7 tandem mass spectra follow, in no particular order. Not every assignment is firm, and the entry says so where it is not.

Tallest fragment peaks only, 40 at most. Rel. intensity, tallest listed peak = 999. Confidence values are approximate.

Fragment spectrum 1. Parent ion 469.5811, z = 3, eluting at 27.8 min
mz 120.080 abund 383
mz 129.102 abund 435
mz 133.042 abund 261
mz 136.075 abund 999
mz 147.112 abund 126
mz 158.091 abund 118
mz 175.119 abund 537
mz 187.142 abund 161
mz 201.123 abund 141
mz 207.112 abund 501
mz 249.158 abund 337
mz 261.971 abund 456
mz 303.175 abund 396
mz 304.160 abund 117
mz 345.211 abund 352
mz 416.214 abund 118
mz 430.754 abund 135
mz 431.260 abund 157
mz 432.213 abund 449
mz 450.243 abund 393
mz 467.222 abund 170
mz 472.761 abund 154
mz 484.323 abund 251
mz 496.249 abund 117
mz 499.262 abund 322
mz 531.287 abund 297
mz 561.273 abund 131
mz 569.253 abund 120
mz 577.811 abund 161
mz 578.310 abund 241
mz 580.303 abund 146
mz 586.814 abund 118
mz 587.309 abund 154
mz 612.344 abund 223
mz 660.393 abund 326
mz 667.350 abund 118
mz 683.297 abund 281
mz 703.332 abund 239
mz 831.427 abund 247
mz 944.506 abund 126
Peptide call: AYEVLKD(cam)ENLR 85%; or anything else 15%
Mods: carbamidomethylation on D7
Elemental formula: C61H99N17O21
Error: +0.9 ppm
Protein's organism: Caenorhabditis elegans
Annotation:
mz 120.080 abund 383 = ?
mz 129.102 abund 435 = ?
mz 133.042 abund 261 = ?
mz 136.075 abund 999 = imm Y
mz 147.112 abund 126 = ?
mz 158.091 abund 118 = y1-NH3
mz 175.119 abund 537 = y1
mz 187.142 abund 161 = ?
mz 201.123 abund 141 = ?
mz 207.112 abund 501 = a2
mz 249.158 abund 337 = ?
mz 261.971 abund 456 = ?
mz 303.175 abund 396 = ?
mz 304.160 abund 117 = ?
mz 345.211 abund 352 = ?
mz 416.214 abund 118 = y6(2+)
mz 430.754 abund 135 = ?
mz 431.260 abund 157 = ?
mz 432.213 abund 449 = ?
mz 450.243 abund 393 = ?
mz 467.222 abund 170 = ?
mz 472.761 abund 154 = y7(2+)
mz 484.323 abund 251 = ?
mz 496.249 abund 117 = ?
mz 499.262 abund 322 = ?
mz 531.287 abund 297 = y4
mz 561.273 abund 131 = ?
mz 569.253 abund 120 = ?
mz 577.811 abund 161 = y9-H2O(2+)
mz 578.310 abund 241 = y9-NH3(2+)
mz 580.303 abund 146 = ?
mz 586.814 abund 118 = y9(2+)
mz 587.309 abund 154 = ?
mz 612.344 abund 223 = ?
mz 660.393 abund 326 = ?
mz 667.350 abund 118 = ?
mz 683.297 abund 281 = ?
mz 703.332 abund 239 = y5
mz 831.427 abund 247 = y6
mz 944.506 abund 126 = y7

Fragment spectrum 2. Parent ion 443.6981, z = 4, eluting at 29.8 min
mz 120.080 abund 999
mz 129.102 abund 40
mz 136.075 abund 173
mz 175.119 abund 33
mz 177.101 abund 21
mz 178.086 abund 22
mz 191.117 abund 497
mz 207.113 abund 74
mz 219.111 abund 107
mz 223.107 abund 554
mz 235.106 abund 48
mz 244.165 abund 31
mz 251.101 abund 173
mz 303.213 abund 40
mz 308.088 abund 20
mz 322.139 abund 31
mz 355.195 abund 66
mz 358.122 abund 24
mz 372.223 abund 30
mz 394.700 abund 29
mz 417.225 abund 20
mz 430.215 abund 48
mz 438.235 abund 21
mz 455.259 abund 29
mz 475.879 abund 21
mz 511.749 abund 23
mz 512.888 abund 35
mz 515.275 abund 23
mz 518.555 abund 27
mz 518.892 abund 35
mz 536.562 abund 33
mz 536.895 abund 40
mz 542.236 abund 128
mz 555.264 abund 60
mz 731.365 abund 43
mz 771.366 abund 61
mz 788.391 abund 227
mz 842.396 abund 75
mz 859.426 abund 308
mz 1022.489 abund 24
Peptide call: FAENDQPWSENIKR + a calcium ion in place of two protons (+37.947 Da) (site open) 30%; or anything else 70%
Annotation:
mz 120.080 abund 999 = imm F
mz 129.102 abund 40 = ?
mz 136.075 abund 173 = ?
mz 175.119 abund 33 = y1
mz 177.101 abund 21 = ?
mz 178.086 abund 22 = ?
mz 191.117 abund 497 = a2
mz 207.113 abund 74 = ?
mz 219.111 abund 107 = b2
mz 223.107 abund 554 = ?
mz 235.106 abund 48 = ?
mz 244.165 abund 31 = ?
mz 251.101 abund 173 = ?
mz 303.213 abund 40 = y2
mz 308.088 abund 20 = ?
mz 322.139 abund 31 = ?
mz 355.195 abund 66 = ?
mz 358.122 abund 24 = ?
mz 372.223 abund 30 = ?
mz 394.700 abund 29 = ?
mz 417.225 abund 20 = ?
mz 430.215 abund 48 = ?
mz 438.235 abund 21 = ?
mz 455.259 abund 29 = ?
mz 475.879 abund 21 = ?
mz 511.749 abund 23 = ?
mz 512.888 abund 35 = ?
mz 515.275 abund 23 = y8(2+)
mz 518.555 abund 27 = y12(3+)
mz 518.892 abund 35 = y12(3+) M+1
mz 536.562 abund 33 = ?
mz 536.895 abund 40 = ?
mz 542.236 abund 128 = y13(3+)
mz 555.264 abund 60 = ?
mz 731.365 abund 43 = ?
mz 771.366 abund 61 = ?
mz 788.391 abund 227 = ?
mz 842.396 abund 75 = ?
mz 859.426 abund 308 = ?
mz 1022.489 abund 24 = ?

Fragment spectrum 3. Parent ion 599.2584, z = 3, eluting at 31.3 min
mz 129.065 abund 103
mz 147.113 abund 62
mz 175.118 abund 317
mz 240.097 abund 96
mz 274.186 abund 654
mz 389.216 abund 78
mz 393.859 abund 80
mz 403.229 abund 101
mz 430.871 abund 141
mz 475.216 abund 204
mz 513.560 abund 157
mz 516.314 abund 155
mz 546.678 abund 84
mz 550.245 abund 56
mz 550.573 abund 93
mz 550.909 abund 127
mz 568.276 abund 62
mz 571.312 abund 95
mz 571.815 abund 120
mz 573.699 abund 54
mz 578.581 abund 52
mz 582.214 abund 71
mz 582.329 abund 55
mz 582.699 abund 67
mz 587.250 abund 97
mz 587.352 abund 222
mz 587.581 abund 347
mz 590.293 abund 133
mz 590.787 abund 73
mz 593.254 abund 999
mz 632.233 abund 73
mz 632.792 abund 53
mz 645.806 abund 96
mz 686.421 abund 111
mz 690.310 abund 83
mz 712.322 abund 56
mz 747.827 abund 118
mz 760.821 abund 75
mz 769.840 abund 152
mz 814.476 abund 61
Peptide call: EQDDEPTEQVAIVER plus a calcium ion in place of two protons (+37.947 Da), site not determined 90%
Protein's organism: Caenorhabditis elegans
Annotation:
mz 129.065 abund 103 = ?
mz 147.113 abund 62 = ?
mz 175.118 abund 317 = y1
mz 240.097 abund 96 = b2-H2O
mz 274.186 abund 654 = ?
mz 389.216 abund 78 = ?
mz 393.859 abund 80 = ?
mz 403.229 abund 101 = y3
mz 430.871 abund 141 = ?
mz 475.216 abund 204 = y12(3+)
mz 513.560 abund 157 = y13(3+)
mz 516.314 abund 155 = y4
mz 546.678 abund 84 = ?
mz 550.245 abund 56 = ?
mz 550.573 abund 93 = ?
mz 550.909 abund 127 = ?
mz 568.276 abund 62 = ?
mz 571.312 abund 95 = y10(2+)
mz 571.815 abund 120 = y10(2+) M+1
mz 573.699 abund 54 = ?
mz 578.581 abund 52 = ?
mz 582.214 abund 71 = ?
mz 582.329 abund 55 = ?
mz 582.699 abund 67 = ?
mz 587.250 abund 97 = ?
mz 587.352 abund 222 = y5
mz 587.581 abund 347 = ?
mz 590.293 abund 133 = ?
mz 590.787 abund 73 = ?
mz 593.254 abund 999 = prec-H2O(3+)
mz 632.233 abund 73 = ?
mz 632.792 abund 53 = ?
mz 645.806 abund 96 = y11-H2O(2+)
mz 686.421 abund 111 = y6
mz 690.310 abund 83 = ?
mz 712.322 abund 56 = y12(2+)
mz 747.827 abund 118 = ?
mz 760.821 abund 75 = y13-H2O(2+)
mz 769.840 abund 152 = y13(2+)
mz 814.476 abund 61 = y7

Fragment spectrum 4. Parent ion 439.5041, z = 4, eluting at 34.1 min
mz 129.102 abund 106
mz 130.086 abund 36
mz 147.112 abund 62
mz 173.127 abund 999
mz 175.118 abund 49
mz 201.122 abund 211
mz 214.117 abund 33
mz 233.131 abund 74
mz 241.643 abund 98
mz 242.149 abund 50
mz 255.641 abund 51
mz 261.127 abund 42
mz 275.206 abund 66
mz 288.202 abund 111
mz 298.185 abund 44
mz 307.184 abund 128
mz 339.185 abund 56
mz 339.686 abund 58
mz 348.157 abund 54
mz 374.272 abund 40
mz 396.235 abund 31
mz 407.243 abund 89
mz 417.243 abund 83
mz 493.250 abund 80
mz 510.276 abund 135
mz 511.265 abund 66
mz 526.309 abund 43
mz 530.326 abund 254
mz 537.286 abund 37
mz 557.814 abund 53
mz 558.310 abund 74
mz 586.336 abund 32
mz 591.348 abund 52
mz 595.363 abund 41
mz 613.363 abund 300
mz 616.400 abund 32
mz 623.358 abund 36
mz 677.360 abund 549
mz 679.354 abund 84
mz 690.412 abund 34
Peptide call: RVQS(-h2o)GIQM(ox)LQEIVKK 35%; or anything else 65%
Annotation:
mz 129.102 abund 106 = y1-H2O
mz 130.086 abund 36 = y1-NH3
mz 147.112 abund 62 = y1
mz 173.127 abund 999 = ?
mz 175.118 abund 49 = ?
mz 201.122 abund 211 = ?
mz 214.117 abund 33 = ?
mz 233.131 abund 74 = ?
mz 241.643 abund 98 = ?
mz 242.149 abund 50 = ?
mz 255.641 abund 51 = b5(2+)
mz 261.127 abund 42 = ?
mz 275.206 abund 66 = y2
mz 288.202 abund 111 = ?
mz 298.185 abund 44 = ?
mz 307.184 abund 128 = ?
mz 339.185 abund 56 = ?
mz 339.686 abund 58 = ?
mz 348.157 abund 54 = ?
mz 374.272 abund 40 = y3
mz 396.235 abund 31 = ?
mz 407.243 abund 89 = ?
mz 417.243 abund 83 = ?
mz 493.250 abund 80 = b5-NH3
mz 510.276 abund 135 = b5
mz 511.265 abund 66 = ?
mz 526.309 abund 43 = ?
mz 530.326 abund 254 = ?
mz 537.286 abund 37 = ?
mz 557.814 abund 53 = y9-H2O(2+)
mz 558.310 abund 74 = y9-NH3(2+)
mz 586.336 abund 32 = ?
mz 591.348 abund 52 = ?
mz 595.363 abund 41 = a6
mz 613.363 abund 300 = ?
mz 616.400 abund 32 = y5
mz 623.358 abund 36 = b6
mz 677.360 abund 549 = ?
mz 679.354 abund 84 = ?
mz 690.412 abund 34 = ?

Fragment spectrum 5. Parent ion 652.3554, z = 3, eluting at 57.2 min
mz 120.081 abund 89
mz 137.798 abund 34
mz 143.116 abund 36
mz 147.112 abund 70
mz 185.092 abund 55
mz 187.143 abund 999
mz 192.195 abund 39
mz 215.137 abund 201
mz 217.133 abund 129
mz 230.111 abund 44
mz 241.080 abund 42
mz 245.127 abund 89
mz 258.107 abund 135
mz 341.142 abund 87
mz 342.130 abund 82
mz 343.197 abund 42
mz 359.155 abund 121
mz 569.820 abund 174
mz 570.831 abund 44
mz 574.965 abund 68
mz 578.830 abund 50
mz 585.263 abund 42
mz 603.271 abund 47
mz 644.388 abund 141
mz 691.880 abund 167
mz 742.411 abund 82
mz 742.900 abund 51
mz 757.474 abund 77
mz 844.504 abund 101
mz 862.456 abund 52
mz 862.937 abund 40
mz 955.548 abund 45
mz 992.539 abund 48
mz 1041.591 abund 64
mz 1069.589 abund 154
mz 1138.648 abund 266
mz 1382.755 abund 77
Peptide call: TIQETPFPS(-h2o)QSIAEALIK 85%; or anything else 15%
Mods: dehydration on S9
Elemental formula: C89H143N21O28
Error: +1.6 ppm
Protein's organism: Caenorhabditis elegans
Annotation:
mz 120.081 abund 89 = imm F
mz 137.798 abund 34 = ?
mz 143.116 abund 36 = ?
mz 147.112 abund 70 = y1
mz 185.092 abund 55 = ?
mz 187.143 abund 999 = y3(2+)
mz 192.195 abund 39 = ?
mz 215.137 abund 201 = b2
mz 217.133 abund 129 = internal PF-CO
mz 230.111 abund 44 = internal QE-CO
mz 241.080 abund 42 = ?
mz 245.127 abund 89 = internal PF
mz 258.107 abund 135 = internal QE
mz 341.142 abund 87 = internal QET-H2O
mz 342.130 abund 82 = ?
mz 343.197 abund 42 = b3
mz 359.155 abund 121 = internal QET
mz 569.820 abund 174 = y11(2+)
mz 570.831 abund 44 = ?
mz 574.965 abund 68 = ?
mz 578.830 abund 50 = ?
mz 585.263 abund 42 = ?
mz 603.271 abund 47 = ?
mz 644.388 abund 141 = y6
mz 691.880 abund 167 = y13(2+)
mz 742.411 abund 82 = y14(2+)
mz 742.900 abund 51 = ?
mz 757.474 abund 77 = y7
mz 844.504 abund 101 = y8
mz 862.456 abund 52 = y16-NH3(2+)
mz 862.937 abund 40 = ?
mz 955.548 abund 45 = y9-NH3
mz 992.539 abund 48 = ?
mz 1041.591 abund 64 = y10
mz 1069.589 abund 154 = ?
mz 1138.648 abund 266 = y11
mz 1382.755 abund 77 = y13

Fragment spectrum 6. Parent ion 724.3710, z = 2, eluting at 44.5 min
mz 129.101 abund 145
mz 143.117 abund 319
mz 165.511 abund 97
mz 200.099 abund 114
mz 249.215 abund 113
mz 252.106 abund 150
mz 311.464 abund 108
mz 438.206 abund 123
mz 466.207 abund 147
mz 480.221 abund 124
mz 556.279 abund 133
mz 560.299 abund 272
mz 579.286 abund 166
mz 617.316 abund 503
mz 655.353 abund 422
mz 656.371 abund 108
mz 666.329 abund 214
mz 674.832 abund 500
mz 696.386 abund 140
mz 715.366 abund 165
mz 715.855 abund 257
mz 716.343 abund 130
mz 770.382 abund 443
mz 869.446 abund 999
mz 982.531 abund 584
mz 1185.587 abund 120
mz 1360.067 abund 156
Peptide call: VN(deam)NHLVDVFYAR 95%; or VNN(deam)HLVDVFYAR 5%
Positional isomers that this scan does not fully resolve.
Mods: deamidation on N2
Elemental formula: C66H98N18O19
Error: +1.3 ppm
Protein's organism: Caenorhabditis elegans
Annotation (first sequence):
mz 129.101 abund 145 = ?
mz 143.117 abund 319 = ?
mz 165.511 abund 97 = ?
mz 200.099 abund 114 = ?
mz 249.215 abund 113 = ?
mz 252.106 abund 150 = internal NH
mz 311.464 abund 108 = ?
mz 438.206 abund 123 = a4
mz 466.207 abund 147 = b4
mz 480.221 abund 124 = internal N(deam)NHL
mz 556.279 abund 133 = y4
mz 560.299 abund 272 = y9(2+)
mz 579.286 abund 166 = b5
mz 617.316 abund 503 = y10(2+)
mz 655.353 abund 422 = y5
mz 656.371 abund 108 = ?
mz 666.329 abund 214 = ?
mz 674.832 abund 500 = y11(2+)
mz 696.386 abund 140 = ?
mz 715.366 abund 165 = prec-H2O(2+)
mz 715.855 abund 257 = prec-NH3(2+)
mz 716.343 abund 130 = ?
mz 770.382 abund 443 = y6
mz 869.446 abund 999 = y7
mz 982.531 abund 584 = y8
mz 1185.587 abund 120 = ?
mz 1360.067 abund 156 = ?

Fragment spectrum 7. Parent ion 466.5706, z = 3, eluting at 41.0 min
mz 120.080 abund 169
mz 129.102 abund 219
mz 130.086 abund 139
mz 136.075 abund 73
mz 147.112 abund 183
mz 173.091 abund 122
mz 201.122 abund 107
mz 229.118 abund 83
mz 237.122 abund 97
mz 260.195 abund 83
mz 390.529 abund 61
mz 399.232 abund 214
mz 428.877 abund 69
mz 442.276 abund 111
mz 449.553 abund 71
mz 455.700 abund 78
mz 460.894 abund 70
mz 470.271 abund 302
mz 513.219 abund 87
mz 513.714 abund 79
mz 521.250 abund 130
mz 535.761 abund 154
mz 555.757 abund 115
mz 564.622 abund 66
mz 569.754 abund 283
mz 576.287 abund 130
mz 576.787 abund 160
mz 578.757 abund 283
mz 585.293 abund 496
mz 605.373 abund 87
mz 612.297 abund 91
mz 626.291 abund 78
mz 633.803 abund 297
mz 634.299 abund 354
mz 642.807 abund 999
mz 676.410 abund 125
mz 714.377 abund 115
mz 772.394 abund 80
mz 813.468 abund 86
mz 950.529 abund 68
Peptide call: LDVAAFKPEELK and a calcium ion in place of two protons (+37.947 Da), position not fixed by the fragments 40%; or anything else 60%
Annotation:
mz 120.080 abund 169 = imm F
mz 129.102 abund 219 = y1-H2O
mz 130.086 abund 139 = y1-NH3
mz 136.075 abund 73 = ?
mz 147.112 abund 183 = y1
mz 173.091 abund 122 = ?
mz 201.122 abund 107 = a2
mz 229.118 abund 83 = b2
mz 237.122 abund 97 = ?
mz 260.195 abund 83 = y2
mz 390.529 abund 61 = y10(3+)
mz 399.232 abund 214 = ?
mz 428.877 abund 69 = y11(3+)
mz 442.276 abund 111 = ?
mz 449.553 abund 71 = ?
mz 455.700 abund 78 = ?
mz 460.894 abund 70 = prec-NH3(3+)
mz 470.271 abund 302 = ?
mz 513.219 abund 87 = ?
mz 513.714 abund 79 = ?
mz 521.250 abund 130 = ?
mz 535.761 abund 154 = y9(2+)
mz 555.757 abund 115 = ?
mz 564.622 abund 66 = ?
mz 569.754 abund 283 = b10(2+)
mz 576.287 abund 130 = y10-H2O(2+)
mz 576.787 abund 160 = y10-NH3(2+)
mz 578.757 abund 283 = ?
mz 585.293 abund 496 = y10(2+)
mz 605.373 abund 87 = ?
mz 612.297 abund 91 = ?
mz 626.291 abund 78 = b11(2+)
mz 633.803 abund 297 = y11-H2O(2+)
mz 634.299 abund 354 = y11-NH3(2+)
mz 642.807 abund 999 = y11(2+)
mz 676.410 abund 125 = ?
mz 714.377 abund 115 = ?
mz 772.394 abund 80 = ?
mz 813.468 abund 86 = ?
mz 950.529 abund 68 = ?

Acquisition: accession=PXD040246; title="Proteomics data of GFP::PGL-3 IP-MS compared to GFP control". Organism of origin: Caenorhabditis elegans. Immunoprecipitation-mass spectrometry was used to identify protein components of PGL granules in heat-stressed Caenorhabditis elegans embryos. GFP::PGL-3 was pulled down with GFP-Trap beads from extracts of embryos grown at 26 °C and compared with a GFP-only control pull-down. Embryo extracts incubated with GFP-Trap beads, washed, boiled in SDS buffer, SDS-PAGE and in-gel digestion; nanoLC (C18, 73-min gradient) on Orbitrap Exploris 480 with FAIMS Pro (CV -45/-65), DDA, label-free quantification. Sample conditions: material: embryos; treatment: heat stress (26 °C); extract: GFP-Trap immunoprecipitation. Digestion: trypsin. Data were collected with HCD fragmentation on Orbitrap Exploris 480.